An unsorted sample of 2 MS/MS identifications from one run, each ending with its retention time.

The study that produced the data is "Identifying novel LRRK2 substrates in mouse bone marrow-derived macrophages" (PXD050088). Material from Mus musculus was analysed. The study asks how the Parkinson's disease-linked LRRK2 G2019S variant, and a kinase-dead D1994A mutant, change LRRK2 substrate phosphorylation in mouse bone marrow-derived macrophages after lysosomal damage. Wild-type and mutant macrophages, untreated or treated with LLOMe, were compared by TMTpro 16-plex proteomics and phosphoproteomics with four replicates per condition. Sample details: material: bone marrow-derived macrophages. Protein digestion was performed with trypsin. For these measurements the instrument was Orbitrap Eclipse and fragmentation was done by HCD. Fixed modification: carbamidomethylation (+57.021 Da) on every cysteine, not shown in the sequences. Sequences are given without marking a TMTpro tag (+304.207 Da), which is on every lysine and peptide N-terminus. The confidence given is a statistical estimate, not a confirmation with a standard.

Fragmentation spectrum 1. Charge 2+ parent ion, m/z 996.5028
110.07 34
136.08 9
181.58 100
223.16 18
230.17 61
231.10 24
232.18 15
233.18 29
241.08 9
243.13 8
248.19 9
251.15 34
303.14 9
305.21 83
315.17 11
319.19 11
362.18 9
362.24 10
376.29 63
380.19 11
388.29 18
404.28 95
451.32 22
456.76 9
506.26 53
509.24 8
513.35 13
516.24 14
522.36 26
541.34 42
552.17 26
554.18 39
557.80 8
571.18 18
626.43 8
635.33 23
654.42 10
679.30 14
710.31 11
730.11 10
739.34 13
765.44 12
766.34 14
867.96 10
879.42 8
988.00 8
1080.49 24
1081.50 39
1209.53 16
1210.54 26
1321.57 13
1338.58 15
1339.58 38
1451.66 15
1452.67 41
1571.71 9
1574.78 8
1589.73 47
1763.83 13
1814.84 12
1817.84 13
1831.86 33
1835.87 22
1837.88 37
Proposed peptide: VHIEFT(ph)EGEDK
Estimated probability: 95%
Matched peaks: [(110.07, "imm(H)"), (305.21, "tag ion"), (362.18, "int(HIE-H2O)"), (376.29, "a1"), (380.19, "int(HIE)"), (404.28, "b1"), (451.32, "y1"), (513.35, "a2"), (541.34, "b2"), (626.43, "a3"), (654.42, "b3"), (988.00, "prec-NH3 2+"), (1209.53, "y7"), (1338.58, "y8"), (1451.66, "y9")]
Recorded at 61.7 min

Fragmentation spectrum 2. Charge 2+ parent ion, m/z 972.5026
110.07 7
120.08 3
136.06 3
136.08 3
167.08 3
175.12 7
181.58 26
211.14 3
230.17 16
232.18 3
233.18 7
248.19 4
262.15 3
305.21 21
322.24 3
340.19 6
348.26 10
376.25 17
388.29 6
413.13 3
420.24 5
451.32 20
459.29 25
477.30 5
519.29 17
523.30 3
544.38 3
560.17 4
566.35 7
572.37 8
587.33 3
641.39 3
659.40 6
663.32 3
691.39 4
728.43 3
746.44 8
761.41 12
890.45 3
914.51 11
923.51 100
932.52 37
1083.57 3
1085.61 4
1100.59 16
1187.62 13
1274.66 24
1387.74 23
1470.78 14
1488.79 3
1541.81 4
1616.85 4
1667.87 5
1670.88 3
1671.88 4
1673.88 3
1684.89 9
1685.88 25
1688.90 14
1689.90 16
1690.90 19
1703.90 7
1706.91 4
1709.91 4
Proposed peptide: AT(ph)ISSPLELEGTVSR
Estimated probability: 95%
Matched peaks: [(175.12, "y1"), (211.14, "int(PL)"), (262.15, "y2"), (305.21, "tag ion"), (340.19, "int(PLE)"), (348.26, "a1"), (376.25, "b1"), (459.29, "b2-H3PO4"), (519.29, "y5"), (572.37, "b3-H3PO4"), (659.40, "b4-H3PO4"), (746.44, "b5-H3PO4"), (761.41, "y7"), (890.45, "y8"), (923.51, "prec-H3PO4 2+"), (1083.57, "y10-NH3"), (1085.61, "b8-H3PO4"), (1100.59, "y10"), (1187.62, "y11"), (1274.66, "y12"), (1387.74, "y13"), (1470.78, "y14-H3PO4")]
Recorded at 113.0 min